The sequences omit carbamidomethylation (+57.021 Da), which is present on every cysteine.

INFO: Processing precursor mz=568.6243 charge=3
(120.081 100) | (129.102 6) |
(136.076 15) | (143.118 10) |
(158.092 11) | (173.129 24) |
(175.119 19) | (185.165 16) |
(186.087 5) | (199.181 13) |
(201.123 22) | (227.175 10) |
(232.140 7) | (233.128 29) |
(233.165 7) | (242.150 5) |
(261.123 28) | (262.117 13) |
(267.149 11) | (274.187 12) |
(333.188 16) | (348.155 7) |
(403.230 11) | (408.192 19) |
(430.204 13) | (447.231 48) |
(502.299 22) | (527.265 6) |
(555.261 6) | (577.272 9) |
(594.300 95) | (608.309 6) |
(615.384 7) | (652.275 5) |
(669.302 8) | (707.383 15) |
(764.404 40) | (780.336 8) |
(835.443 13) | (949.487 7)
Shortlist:
  ISPYFFNAGLFNTGR, near certain
PTMs: none
Precursor mass error: +2.5 ppm
Bonds covered: 11 of 14
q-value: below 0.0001
Source protein: Orotate phosphoribosyltransferase (pyrE, B6EPQ7)
Location: 30-44
Fragment matches: 120.081 imm F, 136.076 imm Y, 158.092 y1-NH3, 173.129 a2, 175.119 y1, 186.087 int(NA), 201.123 b2, 232.140 y2, 233.128 int(PY-CO), 242.150 int(AGL), 261.123 int(PY), 262.117 int(FN), 333.188 y3, 348.155 int(SPY), 408.192 int(PYF), 430.204 y4-NH3, 447.231 y4, 555.261 int(PYFF), 577.272 y5-NH3, 594.300 y5, 608.309 b5, 669.302 int(PYFFN), 707.383 y6, 764.404 y7, 835.443 y8, 949.487 y9

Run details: The sample comes from Aliivibrio salmonicida LFI1238. The sample: strain: LFI1238; medium: minimal medium with 1% beta-chitin as sole carbon source; time: mid-exponential phase. Peptides were produced with trypsin as the protease. MS instrument: Q Exactive | fragmentation: HCD.